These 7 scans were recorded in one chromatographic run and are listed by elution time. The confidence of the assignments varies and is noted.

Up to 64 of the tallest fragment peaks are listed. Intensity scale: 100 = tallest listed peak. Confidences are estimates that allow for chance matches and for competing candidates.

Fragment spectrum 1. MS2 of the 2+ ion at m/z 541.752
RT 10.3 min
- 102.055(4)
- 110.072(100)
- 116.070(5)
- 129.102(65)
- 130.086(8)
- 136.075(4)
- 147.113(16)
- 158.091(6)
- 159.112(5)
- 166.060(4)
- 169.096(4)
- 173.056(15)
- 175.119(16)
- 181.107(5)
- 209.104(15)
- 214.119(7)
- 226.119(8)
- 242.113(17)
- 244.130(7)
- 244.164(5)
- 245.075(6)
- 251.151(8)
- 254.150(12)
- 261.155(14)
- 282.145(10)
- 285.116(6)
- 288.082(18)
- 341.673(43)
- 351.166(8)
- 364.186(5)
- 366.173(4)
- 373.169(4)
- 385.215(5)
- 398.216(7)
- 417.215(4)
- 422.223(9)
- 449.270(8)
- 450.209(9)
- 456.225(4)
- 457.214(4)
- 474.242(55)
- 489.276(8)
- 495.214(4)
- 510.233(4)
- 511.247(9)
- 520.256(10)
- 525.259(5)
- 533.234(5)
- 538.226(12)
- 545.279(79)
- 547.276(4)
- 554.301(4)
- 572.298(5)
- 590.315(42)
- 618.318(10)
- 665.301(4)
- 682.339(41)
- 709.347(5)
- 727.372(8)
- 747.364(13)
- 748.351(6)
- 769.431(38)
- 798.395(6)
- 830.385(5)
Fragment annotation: y1 at 175.119, y6 at 474.242, y7 at 545.279, y8 at 682.339, y8^2 at 341.673, y9^2 at 398.216, b1 at 173.056, b2 at 288.082, b4 at 538.226, y1-17 at 158.091, y6-17 at 457.214, a3 at 373.169, a4 at 510.233, precursor-17^2 at 533.234, int HA-28 at 181.107, int HA at 209.104, int IH at 251.151, imm(E) at 102.055, imm(H) at 110.072
Best match: [+43.0058]-EDIHAGGGGAR [fairly confident, 90%]
Bonds covered: 6 of 10
From protein: Heterogeneous nuclear ribonucleoprotein A0 (Hnrnpa0, Q9CX86)
Location: 177-187
Measured neutral mass: 1081.489 Da

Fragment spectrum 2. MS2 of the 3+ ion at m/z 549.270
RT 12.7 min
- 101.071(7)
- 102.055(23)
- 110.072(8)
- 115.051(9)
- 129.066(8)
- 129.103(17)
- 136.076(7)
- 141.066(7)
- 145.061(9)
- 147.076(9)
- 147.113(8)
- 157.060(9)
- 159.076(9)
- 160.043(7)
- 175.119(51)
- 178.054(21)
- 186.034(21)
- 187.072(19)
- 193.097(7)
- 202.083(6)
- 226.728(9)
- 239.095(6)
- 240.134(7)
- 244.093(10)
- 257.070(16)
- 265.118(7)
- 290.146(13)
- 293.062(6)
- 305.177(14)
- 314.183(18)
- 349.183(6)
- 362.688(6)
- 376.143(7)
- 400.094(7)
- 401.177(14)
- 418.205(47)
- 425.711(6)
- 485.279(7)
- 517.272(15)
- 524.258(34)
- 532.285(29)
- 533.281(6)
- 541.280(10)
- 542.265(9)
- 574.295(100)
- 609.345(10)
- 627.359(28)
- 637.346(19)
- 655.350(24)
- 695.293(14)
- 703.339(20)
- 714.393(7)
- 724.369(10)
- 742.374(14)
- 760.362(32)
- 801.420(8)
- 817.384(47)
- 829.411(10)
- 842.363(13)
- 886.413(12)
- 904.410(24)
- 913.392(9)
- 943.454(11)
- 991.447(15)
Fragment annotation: y1 at 175.119, y2 at 290.146, y3 at 418.205, y4 at 517.272, y5 at 574.295, y6 at 703.339, y7 at 760.362, y8 at 817.384, y9 at 904.410, y10 at 991.447, b2 at 187.072, b3 at 244.093, b6 at 542.265, b7 at 655.350, b8 at 742.374, b9 at 829.411, b11 at 943.454, y3-17 at 401.177, y9-18 at 886.413, b6-18 at 524.258, b7-18 at 637.346, b8-18 at 724.369, b8-18^2 at 362.688, a1 at 102.055, a2 at 159.076, a7 at 627.359, a8 at 714.393, a9 at 801.420, int GG at 115.051, int SG at 145.061, int SGG at 202.083, imm(Q) at 101.071
Best match: EGGR[+28.0313]GGISSGGEGVQDR [fairly confident, 85%]; alternatively other [doubtful, 15%]
Bonds covered: 13 of 16
From protein: A-kinase anchor protein 8 (Akap8, Q9DBR0)
Location: 106-122
Measured neutral mass: 1644.788 Da

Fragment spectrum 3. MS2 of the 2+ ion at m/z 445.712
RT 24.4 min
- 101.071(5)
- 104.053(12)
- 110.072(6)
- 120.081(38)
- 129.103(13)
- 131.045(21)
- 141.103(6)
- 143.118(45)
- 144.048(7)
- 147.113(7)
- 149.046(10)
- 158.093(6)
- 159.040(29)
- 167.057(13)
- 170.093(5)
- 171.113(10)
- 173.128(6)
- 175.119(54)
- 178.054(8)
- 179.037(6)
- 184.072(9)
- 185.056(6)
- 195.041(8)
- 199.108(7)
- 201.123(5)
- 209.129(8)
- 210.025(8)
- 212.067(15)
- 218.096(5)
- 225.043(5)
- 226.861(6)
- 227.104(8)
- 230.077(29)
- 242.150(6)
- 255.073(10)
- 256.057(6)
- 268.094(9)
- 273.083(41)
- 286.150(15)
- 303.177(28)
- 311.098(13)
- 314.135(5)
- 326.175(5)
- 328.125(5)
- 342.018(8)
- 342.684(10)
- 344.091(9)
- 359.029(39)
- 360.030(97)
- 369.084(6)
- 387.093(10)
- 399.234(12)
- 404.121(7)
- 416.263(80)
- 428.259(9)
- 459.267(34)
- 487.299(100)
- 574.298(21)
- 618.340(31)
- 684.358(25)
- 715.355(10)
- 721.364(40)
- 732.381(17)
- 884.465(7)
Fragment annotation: y1 at 175.119, y2 at 303.177, y3 at 416.263, y4 at 487.299, y5 at 618.340, y6 at 732.381, b1 at 159.040, b2 at 273.083, b3 at 404.121, y1-17 at 158.093, y2-17 at 286.150, y3-17 at 399.234, y6-17 at 715.355, b2-18 at 255.073, b2-17 at 256.057, a1 at 131.045, int LQ at 242.150, imm(Q) at 101.071, imm(M) at 104.053
Best match: [+43.0058]-DNMALQR [fairly confident, 90%]
Bonds covered: 6 of 6
From protein: Stress-70 protein, mitochondrial (Hspa9, P38647)
Location: 301-307
Measured neutral mass: 889.409 Da

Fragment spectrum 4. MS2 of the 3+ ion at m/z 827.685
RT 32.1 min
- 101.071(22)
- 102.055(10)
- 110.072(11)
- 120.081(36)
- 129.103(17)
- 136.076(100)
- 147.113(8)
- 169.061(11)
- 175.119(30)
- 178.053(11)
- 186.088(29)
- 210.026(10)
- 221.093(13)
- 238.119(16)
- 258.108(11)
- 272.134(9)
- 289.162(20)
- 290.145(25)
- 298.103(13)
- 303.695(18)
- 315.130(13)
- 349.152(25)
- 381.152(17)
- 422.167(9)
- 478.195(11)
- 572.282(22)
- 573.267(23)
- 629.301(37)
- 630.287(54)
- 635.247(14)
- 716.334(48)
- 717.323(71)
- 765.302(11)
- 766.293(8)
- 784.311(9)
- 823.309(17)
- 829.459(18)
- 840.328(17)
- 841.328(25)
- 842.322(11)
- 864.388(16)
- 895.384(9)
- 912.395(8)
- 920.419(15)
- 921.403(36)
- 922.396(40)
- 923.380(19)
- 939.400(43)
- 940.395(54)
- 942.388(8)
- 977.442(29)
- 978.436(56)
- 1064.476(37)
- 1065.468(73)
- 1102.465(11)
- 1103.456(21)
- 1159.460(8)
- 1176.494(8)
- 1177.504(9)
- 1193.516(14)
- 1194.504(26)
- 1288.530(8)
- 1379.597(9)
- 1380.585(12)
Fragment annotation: y1 at 175.119, y2 at 289.162, y4^2 at 238.119, y5 at 572.282, y6 at 629.301, y7 at 716.334, y9 at 920.419, y10 at 977.442, y11 at 1064.476, y12 at 1193.516, y14 at 1379.597, b3 at 381.152, b8 at 840.328, b9 at 939.400, b10 at 1102.465, b12 at 1288.530, y2-17 at 272.134, y12-17 at 1176.494, b6-17 at 635.247, b7-18 at 765.302, b7-17 at 766.293, b8-17 at 823.309, b9-18 at 921.403, a1 at 101.071, int YG at 221.093, int SGGF at 349.152, imm(E) at 102.055, imm(H) at 110.072, imm(F) at 120.081, imm(Y) at 136.076, y12-17 13C at 1177.504
Best match: QDHPSSMGVYGQ[+0.9840]ESGGFSGPGENR [tentative, 60%]; alternatively QDHPSSMGVYGQESGGFSGPGEN[+0.9840]R [doubtful, 25%]; alternatively other [doubtful, 15%]
From protein: RNA-binding protein EWS (Ewsr1, Q61545)
Location: 269-292
Measured neutral mass: 2480.033 Da

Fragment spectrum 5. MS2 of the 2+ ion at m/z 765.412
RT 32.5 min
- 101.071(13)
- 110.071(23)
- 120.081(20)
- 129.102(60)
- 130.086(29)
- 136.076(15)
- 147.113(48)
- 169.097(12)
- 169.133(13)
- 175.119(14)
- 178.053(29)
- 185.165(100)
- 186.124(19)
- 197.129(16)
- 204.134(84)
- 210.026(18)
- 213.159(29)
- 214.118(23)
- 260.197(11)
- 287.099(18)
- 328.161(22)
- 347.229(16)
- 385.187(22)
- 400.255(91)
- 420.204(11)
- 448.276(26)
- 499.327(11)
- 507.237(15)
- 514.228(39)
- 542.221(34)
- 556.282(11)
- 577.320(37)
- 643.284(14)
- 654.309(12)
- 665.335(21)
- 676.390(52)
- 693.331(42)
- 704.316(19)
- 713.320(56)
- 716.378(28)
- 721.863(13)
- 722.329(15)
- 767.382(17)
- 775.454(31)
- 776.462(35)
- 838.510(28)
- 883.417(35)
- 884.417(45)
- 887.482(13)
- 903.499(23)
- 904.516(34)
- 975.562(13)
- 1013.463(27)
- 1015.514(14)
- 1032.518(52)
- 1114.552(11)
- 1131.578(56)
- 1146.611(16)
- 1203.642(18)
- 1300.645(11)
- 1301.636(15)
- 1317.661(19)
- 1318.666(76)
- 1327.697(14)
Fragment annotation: y1 at 147.113, y2 at 260.197, y3 at 347.229, y4 at 448.276, y5 at 577.320, y6 at 676.390, y7 at 775.454, y10 at 1146.611, y12 at 1317.661, b2 at 213.159, y1-18 at 129.102, y1-17 at 130.086, y8-17 at 887.482, y9-17 at 1015.514, y12-17 at 1300.645, a2 at 185.165, imm(Q) at 101.071
Best match: VLNGNQQ[+0.9840]VVETSLK [tentative, 40%]; alternatively VLNGN[+0.9840]QQVVETSLK [doubtful, 35%]; alternatively VLNGNQ[+0.9840]QVVETSLK [doubtful, 20%]
From protein: FMR1-interacting protein NUFIP2 (Nufip2, Q5F2E7)
Location: 124-137
Measured neutral mass: 1528.809 Da

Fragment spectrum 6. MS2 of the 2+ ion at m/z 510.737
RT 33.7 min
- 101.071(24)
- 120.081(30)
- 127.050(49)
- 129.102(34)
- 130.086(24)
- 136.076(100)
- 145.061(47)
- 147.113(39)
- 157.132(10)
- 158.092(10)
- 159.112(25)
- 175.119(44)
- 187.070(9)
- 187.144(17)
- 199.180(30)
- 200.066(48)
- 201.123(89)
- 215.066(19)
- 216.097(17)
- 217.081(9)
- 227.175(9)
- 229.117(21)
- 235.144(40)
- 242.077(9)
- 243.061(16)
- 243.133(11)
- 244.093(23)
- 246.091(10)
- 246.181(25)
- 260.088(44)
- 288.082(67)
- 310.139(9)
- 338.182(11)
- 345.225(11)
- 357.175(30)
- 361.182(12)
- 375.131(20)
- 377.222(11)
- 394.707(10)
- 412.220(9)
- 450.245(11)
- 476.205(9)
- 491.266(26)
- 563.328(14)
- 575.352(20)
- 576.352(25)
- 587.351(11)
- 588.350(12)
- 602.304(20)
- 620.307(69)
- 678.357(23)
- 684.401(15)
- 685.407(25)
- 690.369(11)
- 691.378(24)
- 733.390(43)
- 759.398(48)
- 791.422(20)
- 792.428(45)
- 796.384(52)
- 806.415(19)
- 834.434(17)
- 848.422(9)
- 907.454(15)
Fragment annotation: y1 at 147.113, y2 at 246.181, y3 at 377.222, y4 at 491.266, y5 at 620.307, y6 at 733.390, y7 at 848.422, b2 at 288.082, y1-18 at 129.102, y1-17 at 130.086, a1 at 145.061, a2 at 260.088, int IEN at 357.175, int ENM at 375.131
Best match: [+57.0215]-DDIENMVK [leaning, 75%]; alternatively D[+57.0215]DIENMVK [doubtful, 10%]; alternatively other [doubtful, 15%]
From protein: Stress-70 protein, mitochondrial (Hspa9, P38647)
Location: 556-563
Measured neutral mass: 1019.459 Da

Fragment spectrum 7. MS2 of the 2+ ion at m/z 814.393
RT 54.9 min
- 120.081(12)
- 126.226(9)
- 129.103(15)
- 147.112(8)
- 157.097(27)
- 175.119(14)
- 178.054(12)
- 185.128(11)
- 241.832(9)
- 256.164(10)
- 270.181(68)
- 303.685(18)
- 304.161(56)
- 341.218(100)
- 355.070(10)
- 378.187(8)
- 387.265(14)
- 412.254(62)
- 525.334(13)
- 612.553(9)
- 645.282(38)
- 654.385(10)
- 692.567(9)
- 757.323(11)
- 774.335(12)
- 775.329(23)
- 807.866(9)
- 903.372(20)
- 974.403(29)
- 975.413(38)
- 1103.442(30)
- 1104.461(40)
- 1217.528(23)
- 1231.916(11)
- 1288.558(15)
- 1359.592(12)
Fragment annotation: y1 at 175.119, y2 at 304.161, y5 at 645.282, y6 at 774.335, y7 at 903.372, y8 at 974.403, y9 at 1103.442, b1 at 157.097, b2 at 270.181, b3 at 341.218, b4 at 412.254, b5 at 525.334, b6 at 654.385, a1 at 129.103, int LA at 185.128, int LAA at 256.164
Best match: [+43.0058]-LLAALEAEEPEDER [fairly confident, 90%]
Bonds covered: 11 of 13
From protein: Heterogeneous nuclear ribonucleoprotein U-like protein 1 (Hnrnpul1, Q8VDM6)
Location: 33-46
Measured neutral mass: 1626.771 Da

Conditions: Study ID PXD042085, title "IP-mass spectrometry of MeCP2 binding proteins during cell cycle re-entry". The sample was prepared from Mus musculus. Recorded for this sample: strain: NIH3T3; material: cells; time: 9 hours. The digesting enzyme was trypsin. Instrument | Q Exactive.